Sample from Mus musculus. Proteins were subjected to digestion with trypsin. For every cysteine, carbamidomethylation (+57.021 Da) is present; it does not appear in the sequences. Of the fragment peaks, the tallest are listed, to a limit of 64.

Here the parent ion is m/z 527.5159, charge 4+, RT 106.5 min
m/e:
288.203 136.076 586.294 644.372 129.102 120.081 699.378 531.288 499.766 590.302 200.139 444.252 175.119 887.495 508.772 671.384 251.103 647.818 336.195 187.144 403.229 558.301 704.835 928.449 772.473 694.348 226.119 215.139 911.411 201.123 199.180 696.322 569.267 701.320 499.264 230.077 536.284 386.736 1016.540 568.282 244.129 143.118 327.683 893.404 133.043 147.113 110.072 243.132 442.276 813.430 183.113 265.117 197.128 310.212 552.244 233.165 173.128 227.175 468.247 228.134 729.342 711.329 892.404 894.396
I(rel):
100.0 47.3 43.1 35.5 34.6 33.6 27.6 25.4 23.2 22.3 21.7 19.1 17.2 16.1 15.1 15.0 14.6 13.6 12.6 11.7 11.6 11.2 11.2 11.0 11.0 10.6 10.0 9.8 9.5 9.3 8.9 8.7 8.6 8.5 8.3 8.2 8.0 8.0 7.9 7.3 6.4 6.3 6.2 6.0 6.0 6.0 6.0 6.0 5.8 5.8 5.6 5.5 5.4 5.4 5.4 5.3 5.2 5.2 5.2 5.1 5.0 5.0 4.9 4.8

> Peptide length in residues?
Residues: 17.

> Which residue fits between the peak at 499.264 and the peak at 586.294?
The spacing of 87.030 matches serine (S), whose residue mass is 87.032.

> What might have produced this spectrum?
NIRDSLNDYEDKLQDLR - confident

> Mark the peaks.
y2 at 288.20, immonium Y at 136.08, b5 at 586.29, y5 at 644.37, b6 at 699.38, y4 at 531.29, y8-H2O^2+ at 499.77, y9^2+ at 590.30, a2 at 200.14, y7^2+ at 444.25, y1 at 175.12, y7 at 887.50, y8^2+ at 508.77, a6 at 671.38, y10^2+ at 647.82, y3 at 403.23, a5 at 558.30, y11^2+ at 704.84, b8 at 928.45, y6 at 772.47, internal SL at 201.12, y11-NH3^2+ at 696.32, b5-NH3 at 569.27, b4 at 499.26, internal ND at 230.08, y6^2+ at 386.74, y8 at 1016.54, b5-H2O at 568.28, internal DK at 244.13, internal SL-H2O at 183.11, internal SL-CO at 173.13, b2 at 228.13

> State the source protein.
Laminin subunit alpha-3 (Lama3, Q61789), residues 2020 to 2036.